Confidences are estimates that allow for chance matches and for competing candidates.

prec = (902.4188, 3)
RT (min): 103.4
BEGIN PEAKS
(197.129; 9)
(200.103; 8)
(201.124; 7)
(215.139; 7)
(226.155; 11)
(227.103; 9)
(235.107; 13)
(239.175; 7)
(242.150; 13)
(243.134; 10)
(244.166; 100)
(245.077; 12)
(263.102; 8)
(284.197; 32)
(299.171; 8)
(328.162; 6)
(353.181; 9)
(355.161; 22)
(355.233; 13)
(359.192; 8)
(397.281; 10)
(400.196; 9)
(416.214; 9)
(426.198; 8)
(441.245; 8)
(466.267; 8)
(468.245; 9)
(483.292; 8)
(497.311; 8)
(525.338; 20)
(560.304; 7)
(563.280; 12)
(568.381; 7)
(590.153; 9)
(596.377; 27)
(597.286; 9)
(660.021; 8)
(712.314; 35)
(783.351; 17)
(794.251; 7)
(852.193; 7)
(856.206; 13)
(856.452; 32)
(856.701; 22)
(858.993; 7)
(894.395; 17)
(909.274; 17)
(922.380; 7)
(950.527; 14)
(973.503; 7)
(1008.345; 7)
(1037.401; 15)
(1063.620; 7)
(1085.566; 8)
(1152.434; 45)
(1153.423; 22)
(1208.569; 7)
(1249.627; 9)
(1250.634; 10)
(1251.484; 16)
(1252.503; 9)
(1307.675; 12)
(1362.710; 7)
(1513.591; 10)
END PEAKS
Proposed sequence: VALLQAPEQLEDFVDDDEDFGDPK - 0.99
Modifications: none
Monoisotopic mass: 2704.2392 Da
Precursor mass error: -1.7 ppm
Intensity explained: 52%
Bonds covered: 16 of 23
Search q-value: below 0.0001
Protein match: DUF1877 domain-containing protein (MXAN_1109, Q1DDA4)
Residues: 16-39
Order taken from the database: V1-L3, P7-Q9, D17-D19, P23-K24
Fragment assignments:
BEGIN PEAKS
(197.129; 9) ?
(200.103; 8) ?
(201.124; 7) ?
(215.139; 7) ?
(226.155; 11) y(2)-18
(227.103; 9) ?
(235.107; 13) ?
(239.175; 7) ?
(242.150; 13) ?
(243.134; 10) ?
(244.166; 100) y(2)
(245.077; 12) ?
(263.102; 8) ?
(284.197; 32) b(3)
(299.171; 8) ?
(328.162; 6) ?
(353.181; 9) ?
(355.161; 22) internal PEQ
(355.233; 13) internal LLQ
(359.192; 8) y(3)
(397.281; 10) b(4)
(400.196; 9) ?
(416.214; 9) y(4)
(426.198; 8) internal QAPE
(441.245; 8) ?
(466.267; 8) ?
(468.245; 9) internal PEQL
(483.292; 8) ?
(497.311; 8) ?
(525.338; 20) b(5)
(560.304; 7) ?
(563.280; 12) y(5)
(568.381; 7) a(6)
(590.153; 9) ?
(596.377; 27) b(6)
(597.286; 9) internal PEQLE
(660.021; 8) ?
(712.314; 35) internal PEQLED
(783.351; 17) ?
(794.251; 7) ?
(852.193; 7) ?
(856.206; 13) ?
(856.452; 32) ?
(856.701; 22) ?
(858.993; 7) ?
(894.395; 17) ?
(909.274; 17) ?
(922.380; 7) y(8)
(950.527; 14) b(9)
(973.503; 7) ?
(1008.345; 7) ?
(1037.401; 15) y(9)
(1063.620; 7) b(10)
(1085.566; 8) ?
(1152.434; 45) y(10)
(1153.423; 22) ?
(1208.569; 7) ?
(1249.627; 9) ?
(1250.634; 10) ?
(1251.484; 16) y(11)
(1252.503; 9) ?
(1307.675; 12) b(12)
(1362.710; 7) ?
(1513.591; 10) y(13)
END PEAKS

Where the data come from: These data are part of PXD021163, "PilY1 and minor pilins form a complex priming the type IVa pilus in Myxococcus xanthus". Sample origin: Myxococcus xanthus DK 1622. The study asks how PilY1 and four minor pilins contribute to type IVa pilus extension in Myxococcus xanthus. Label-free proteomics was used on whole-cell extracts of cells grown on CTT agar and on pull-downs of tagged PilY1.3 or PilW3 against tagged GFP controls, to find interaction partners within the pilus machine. Conditions of this sample: strain: DK1622 derivative. Enzymatic digestion was performed using trypsin. For these measurements the instrument was Q Exactive.